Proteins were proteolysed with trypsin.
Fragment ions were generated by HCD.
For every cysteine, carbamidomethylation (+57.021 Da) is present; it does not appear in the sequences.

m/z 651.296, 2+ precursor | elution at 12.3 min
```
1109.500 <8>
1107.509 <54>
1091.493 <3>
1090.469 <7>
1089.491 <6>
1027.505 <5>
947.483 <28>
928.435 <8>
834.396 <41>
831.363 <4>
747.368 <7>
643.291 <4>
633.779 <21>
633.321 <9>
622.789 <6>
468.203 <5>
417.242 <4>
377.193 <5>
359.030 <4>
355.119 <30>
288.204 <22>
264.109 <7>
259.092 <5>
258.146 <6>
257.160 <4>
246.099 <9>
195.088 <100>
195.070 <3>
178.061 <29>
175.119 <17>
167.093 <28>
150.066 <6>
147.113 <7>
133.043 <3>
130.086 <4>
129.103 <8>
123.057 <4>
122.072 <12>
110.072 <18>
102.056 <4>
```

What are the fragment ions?
y1 +R 175.119; y2 +I 288.204; y3 +E 417.242; y5 +SE 633.321; y6 +N 747.368; y7 +S 834.396; y8 +L 947.483; y9 +C 1107.509; y10^2 +H 622.789; b2 +GH 195.088; b3 +C 355.119; b4 +L 468.203; y9-H2O 1089.491; a2 167.093; int EE 259.092; imm. E 102.056; imm. H 110.072; imm. C(cam) 133.043

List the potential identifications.
1. GHCLSNSEEIR (confidence 0.90)

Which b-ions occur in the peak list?
b2, b3 and b4.

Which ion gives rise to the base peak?
What appears at m/z 195.088 is b2, namely the first 2 residues (GH), charge 1+.

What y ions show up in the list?
y1, y2, y3, y5, y6, y7, y8, y9 and y10.